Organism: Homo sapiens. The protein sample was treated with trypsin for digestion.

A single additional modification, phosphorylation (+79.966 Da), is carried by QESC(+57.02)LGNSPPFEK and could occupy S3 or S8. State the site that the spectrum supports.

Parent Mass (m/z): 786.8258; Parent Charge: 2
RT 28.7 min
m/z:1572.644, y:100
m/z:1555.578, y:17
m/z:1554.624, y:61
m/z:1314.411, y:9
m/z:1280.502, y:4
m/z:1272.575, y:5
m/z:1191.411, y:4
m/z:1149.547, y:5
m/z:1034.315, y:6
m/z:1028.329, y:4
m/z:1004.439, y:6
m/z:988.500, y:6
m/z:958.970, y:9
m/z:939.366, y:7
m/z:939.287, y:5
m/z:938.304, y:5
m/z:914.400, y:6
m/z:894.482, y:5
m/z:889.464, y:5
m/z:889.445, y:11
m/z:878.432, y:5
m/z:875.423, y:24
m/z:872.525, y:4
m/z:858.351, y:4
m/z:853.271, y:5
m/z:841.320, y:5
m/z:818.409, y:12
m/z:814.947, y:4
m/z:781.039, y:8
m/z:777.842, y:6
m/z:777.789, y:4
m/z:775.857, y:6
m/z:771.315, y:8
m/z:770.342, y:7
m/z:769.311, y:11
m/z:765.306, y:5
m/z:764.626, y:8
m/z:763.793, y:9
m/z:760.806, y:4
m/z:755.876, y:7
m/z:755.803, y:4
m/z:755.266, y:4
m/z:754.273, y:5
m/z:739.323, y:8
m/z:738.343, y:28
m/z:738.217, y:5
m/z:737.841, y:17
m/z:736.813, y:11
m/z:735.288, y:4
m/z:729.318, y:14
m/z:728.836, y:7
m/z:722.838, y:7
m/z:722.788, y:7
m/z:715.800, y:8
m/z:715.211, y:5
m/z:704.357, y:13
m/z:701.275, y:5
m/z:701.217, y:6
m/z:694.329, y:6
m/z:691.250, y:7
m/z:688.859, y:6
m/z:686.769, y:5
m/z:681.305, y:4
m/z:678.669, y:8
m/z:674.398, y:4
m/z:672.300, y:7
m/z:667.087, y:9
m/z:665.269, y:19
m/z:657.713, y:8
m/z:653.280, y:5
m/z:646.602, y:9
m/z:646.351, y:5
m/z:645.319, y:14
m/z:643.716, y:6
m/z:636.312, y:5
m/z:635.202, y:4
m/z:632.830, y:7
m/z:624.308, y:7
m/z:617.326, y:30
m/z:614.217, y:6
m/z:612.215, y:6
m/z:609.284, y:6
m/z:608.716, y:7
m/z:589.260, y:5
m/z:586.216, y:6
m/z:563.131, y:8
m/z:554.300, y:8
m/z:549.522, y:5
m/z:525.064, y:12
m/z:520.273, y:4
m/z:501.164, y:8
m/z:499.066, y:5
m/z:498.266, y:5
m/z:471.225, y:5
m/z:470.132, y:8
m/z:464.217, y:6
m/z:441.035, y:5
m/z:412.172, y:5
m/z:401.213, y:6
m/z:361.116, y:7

S3 carries the modification: QES(+79.97)C(+57.02)LGNSPPFEK. Ion evidence (y_6 at 704.357, y_7 at 818.409 and y_8 at 875.423) fits S3, not S8.

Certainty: secure, 99%
Assignments: {"520.273": "y_4", "609.284": "y_11-H3PO4 2+", "617.326": "y_5", "704.357": "y_6", "722.788": "y_12 2+", "737.841": "prec-H3PO4 2+", "738.217": "b_6-NH3", "738.343": "prec-H3PO4 2+ 13C", "771.315": "b_7-H3PO4", "818.409": "y_7", "875.423": "y_8", "938.304": "b_8-H2O", "939.287": "b_8-NH3", "988.500": "y_9"}